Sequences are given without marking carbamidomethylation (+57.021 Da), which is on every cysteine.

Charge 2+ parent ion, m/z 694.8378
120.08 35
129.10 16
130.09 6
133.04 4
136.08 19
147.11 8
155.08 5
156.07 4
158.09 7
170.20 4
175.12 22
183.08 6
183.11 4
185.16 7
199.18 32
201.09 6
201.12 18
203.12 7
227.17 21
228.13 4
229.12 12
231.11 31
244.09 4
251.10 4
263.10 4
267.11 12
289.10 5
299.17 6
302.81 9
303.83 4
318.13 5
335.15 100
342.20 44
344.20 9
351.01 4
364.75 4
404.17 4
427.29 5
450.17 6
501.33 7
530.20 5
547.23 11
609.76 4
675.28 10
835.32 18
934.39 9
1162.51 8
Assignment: LLDIVCGAPN(+0.98)CR (prob. 70%); alternatively ILDIVCGAPN(+0.98)CR (prob. 30%)
Leucine and isoleucine cannot be told apart here.
Precursor neutral mass: 1387.661 Da
Peak annotations (best match):
  175.12 y1
  335.15 y2
  450.17 y3
  547.23 y4
  675.28 y6
  835.32 y7
  934.39 y8
  1162.51 y10
  227.17 b2
  342.20 b3
  158.09 y1-NH3
  318.13 y2-NH3
  530.20 y4-NH3
  199.18 a2
  201.12 int LD-CO
  229.12 int LD
  289.10 int CGA
  133.04 imm C(cam)

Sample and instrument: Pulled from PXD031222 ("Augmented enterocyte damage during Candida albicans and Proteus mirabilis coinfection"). The study covers Candida albicans and Proteus mirabilis HI4320. Conditions of this sample: strain: HI4320; medium: KBM cell culture medium; treatment: none (unconditioned medium); time: 5 h. Proteolysis was carried out with trypsin. Measured on Q Exactive HF.